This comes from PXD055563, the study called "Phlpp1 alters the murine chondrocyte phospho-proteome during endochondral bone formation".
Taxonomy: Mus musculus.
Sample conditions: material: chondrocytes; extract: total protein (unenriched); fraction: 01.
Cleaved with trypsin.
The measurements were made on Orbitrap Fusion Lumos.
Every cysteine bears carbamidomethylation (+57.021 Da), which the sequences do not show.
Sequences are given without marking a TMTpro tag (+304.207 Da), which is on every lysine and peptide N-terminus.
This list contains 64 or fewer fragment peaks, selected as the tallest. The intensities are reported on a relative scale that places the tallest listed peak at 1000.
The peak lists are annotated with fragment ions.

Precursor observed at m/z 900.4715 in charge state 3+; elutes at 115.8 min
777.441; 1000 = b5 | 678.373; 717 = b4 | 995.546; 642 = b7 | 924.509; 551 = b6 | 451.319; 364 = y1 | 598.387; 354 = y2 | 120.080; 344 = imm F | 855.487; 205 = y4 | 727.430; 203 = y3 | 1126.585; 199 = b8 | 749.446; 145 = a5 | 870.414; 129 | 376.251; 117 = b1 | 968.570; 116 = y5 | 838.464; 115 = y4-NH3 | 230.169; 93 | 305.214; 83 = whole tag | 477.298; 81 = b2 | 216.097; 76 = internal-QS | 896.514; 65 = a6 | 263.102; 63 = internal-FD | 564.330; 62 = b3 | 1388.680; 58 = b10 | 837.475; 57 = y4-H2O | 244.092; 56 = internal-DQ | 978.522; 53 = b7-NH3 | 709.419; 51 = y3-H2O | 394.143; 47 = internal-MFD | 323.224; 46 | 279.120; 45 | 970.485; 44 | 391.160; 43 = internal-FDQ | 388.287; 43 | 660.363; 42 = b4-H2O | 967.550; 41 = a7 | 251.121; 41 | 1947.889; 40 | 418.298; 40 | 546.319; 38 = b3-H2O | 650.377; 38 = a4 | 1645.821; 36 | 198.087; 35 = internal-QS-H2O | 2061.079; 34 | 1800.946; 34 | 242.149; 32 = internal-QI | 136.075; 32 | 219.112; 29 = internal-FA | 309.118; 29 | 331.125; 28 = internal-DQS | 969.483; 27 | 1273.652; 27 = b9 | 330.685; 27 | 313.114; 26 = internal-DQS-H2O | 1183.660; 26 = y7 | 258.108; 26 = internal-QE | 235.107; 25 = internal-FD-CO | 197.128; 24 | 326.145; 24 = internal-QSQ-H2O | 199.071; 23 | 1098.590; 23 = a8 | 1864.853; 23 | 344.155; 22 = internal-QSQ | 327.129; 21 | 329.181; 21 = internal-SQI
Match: ATSNVFAMFDQSQIQEFK (confident, 99%)
Mods: only the fixed ones
Chemical formula: C109[13C]14H189N25[15N]4O36S
Theoretical neutral mass: 2698.3922 Da
Precursor mass error: +0.2 ppm
Matched intensity: 88%
Bond coverage: 16 of 17
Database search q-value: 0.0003